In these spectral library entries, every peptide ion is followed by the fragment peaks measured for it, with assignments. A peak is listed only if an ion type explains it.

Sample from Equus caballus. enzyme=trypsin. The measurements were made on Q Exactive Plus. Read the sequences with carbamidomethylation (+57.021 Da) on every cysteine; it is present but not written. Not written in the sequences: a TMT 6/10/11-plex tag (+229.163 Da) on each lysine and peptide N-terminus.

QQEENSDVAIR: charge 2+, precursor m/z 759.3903
230.170 = 100 cleaved tag
175.119 = 49 y1
458.307 = 40 y4
1060.468 = 28 b7
358.229 = 20 b1
330.233 = 13 a1
750.889 = 12 precursor-NH3^2
1160.554 = 12 y10
615.331 = 10 b3
1230.571 = 9 b9
486.285 = 7 b2
1143.532 = 7 y10-NH3
158.092 = 7 y1-NH3
112.087 = 7 immonium R-NH3
750.396 = 7 precursor-H2O^2
271.177 = 6 y2-NH3
1159.559 = 5 b8
Confidence: 0.99

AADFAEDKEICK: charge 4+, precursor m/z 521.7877
230.170 = 100 cleaved tag
487.268 = 47 b3
120.081 = 46 immonium F
376.275 = 41 y1
536.306 = 33 y2
634.339 = 29 b4
102.055 = 18 immonium E
705.370 = 13 b5
602.337 = 11 int(EDK)
133.043 = 11 immonium C(cam)
718.374 = 11 b9^2
690.383 = 10 y7^2
653.858 = 7 b8^2
301.208 = 5 b1
372.240 = 5 b2
681.378 = 4 y7-H2O^2
568.347 = 4 y5^2
273.212 = 4 a1
Confidence: 0.99